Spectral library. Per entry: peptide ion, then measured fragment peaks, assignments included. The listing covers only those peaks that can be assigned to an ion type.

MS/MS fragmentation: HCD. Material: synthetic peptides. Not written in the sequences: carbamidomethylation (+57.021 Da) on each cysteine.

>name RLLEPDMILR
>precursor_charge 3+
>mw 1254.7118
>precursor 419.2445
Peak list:
744.412 [13] (y6)
724.396 [36] (b6)
706.390 [11] (b6-H2O)
647.355 [44] (y5)
532.327 [56] (y4)
512.318 [62] (b4)
484.325 [48] (a4)
401.286 [43] (y3)
383.277 [61] (b3)
355.282 [35] (a3)
344.125 [8] (int(PDM))
288.204 [40] (y2)
271.175 [32] (y2-NH3)
270.193 [32] (b2)
253.165 [15] (b2-NH3)
245.129 [10] (int(MI))
227.175 [9] (int(LL))
217.136 [27] (int(MI-CO))
213.087 [30] (int(PD))
199.180 [25] (int(LL-CO))
185.091 [8] (int(PD-CO))
175.119 [100] (y1)
158.092 [22] (y1-NH3)
157.108 [13] (y1-H2O)
112.086 [19] (R-NH3 immonium)
104.052 [16] (M immonium)
102.055 [20] (E immonium)
Estimated confidence: secure

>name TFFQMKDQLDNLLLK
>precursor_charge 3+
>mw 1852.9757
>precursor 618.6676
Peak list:
1330.736 [5] (y11)
1199.696 [4] (y10)
1071.598 [9] (y9)
956.582 [4] (y8)
877.475 [7] (y14²⁺ isotope)
876.979 [5] (y14²⁺)
828.517 [9] (y7)
803.438 [88] (y13²⁺)
794.925 [8] (y13-NH3²⁺)
794.427 [3] (y13-H2O²⁺)
729.906 [11] (y12²⁺)
721.394 [21] (y12-NH3²⁺)
720.896 [11] (y12-H2O²⁺)
715.436 [12] (y6)
665.875 [19] (y11²⁺)
612.997 [3] (precursor-NH3³⁺)
600.418 [3] (y5)
535.962 [5] (y13³⁺)
396.192 [3] (b3)
373.283 [5] (y3)
276.134 [16] (int(FQ))
260.196 [11] (y2)
260.144 [3] (int(MK))
249.123 [30] (b2)
221.128 [100] (a2)
147.113 [11] (y1)
130.086 [3] (y1-NH3)
129.103 [15] (y1-H2O)
120.081 [22] (F immonium)
Estimated confidence: secure

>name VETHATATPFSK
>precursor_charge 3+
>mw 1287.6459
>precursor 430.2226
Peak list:
822.436 [9] (y8)
811.397 [4] (b8)
793.384 [3] (b8-H2O)
751.399 [9] (y7)
710.347 [9] (b7)
692.337 [4] (b7-H2O)
650.351 [10] (y6)
639.311 [2] (b6)
632.341 [1] (y6-H2O)
595.296 [100] (y11²⁺)
586.291 [51] (y11-H2O²⁺)
579.314 [8] (y5)
538.262 [2] (b5)
530.775 [72] (y10²⁺)
521.770 [14] (y10-H2O²⁺)
480.252 [13] (y9²⁺)
478.266 [45] (y4)
471.245 [2] (y9-H2O²⁺)
467.226 [4] (b4)
460.255 [2] (y4-H2O)
424.219 [41] (precursor-H2O³⁺)
411.199 [1] (int(THAT))
406.201 [5] (b8²⁺)
402.717 [2] (y8-H2O²⁺)
397.196 [5] (b8-H2O²⁺)
381.214 [4] (y3)
368.156 [3] (int(ETH))
355.677 [2] (b7²⁺)
346.672 [2] (b7-H2O²⁺)
332.162 [2] (int(PFS))
320.159 [4] (b6²⁺)
311.152 [3] (b6-H2O²⁺)
310.151 [2] (int(THA))
290.161 [4] (y5²⁺)
269.635 [4] (b5²⁺)
239.637 [19] (y4²⁺)
239.114 [6] (int(TH))
234.145 [6] (y2)
234.117 [2] (b4²⁺)
229.118 [15] (b2)
216.134 [1] (y2-H2O)
201.123 [20] (a2)
173.092 [2] (int(AT))
147.113 [2] (y1)
129.102 [2] (y1-H2O)
Estimated confidence: secure

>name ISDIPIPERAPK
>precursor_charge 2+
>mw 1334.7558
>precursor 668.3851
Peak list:
1222.684 [1] (y11)
1135.648 [2] (y10)
1092.605 [4] (b10)
1020.617 [1] (y9)
907.536 [100] (y8)
890.513 [2] (y8-NH3)
889.528 [1] (y8-H2O)
865.469 [1] (b8)
810.484 [4] (y7)
697.399 [39] (y6)
679.389 [1] (y6-H2O)
659.382 [6] (precursor-H2O²⁺)
639.371 [7] (b6)
611.843 [8] (y11²⁺)
611.377 [1] (a6)
568.327 [7] (y10²⁺)
526.288 [8] (b5)
510.814 [32] (y9²⁺)
508.276 [1] (b5-H2O)
498.293 [1] (a5)
471.304 [5] (y4)
454.272 [36] (y8²⁺)
429.234 [22] (b4)
413.203 [2] (int(SDIP))
401.239 [44] (a4)
349.203 [2] (y6²⁺)
324.229 [1] (int(IPI))
316.150 [62] (b3)
315.203 [1] (y3)
298.140 [8] (b3-H2O)
288.155 [1] (a3)
244.166 [5] (y2)
211.144 [4] (int(IP))
201.123 [9] (b2)
183.149 [4] (int(IP-CO))
173.128 [1] (a2)
Estimated confidence: secure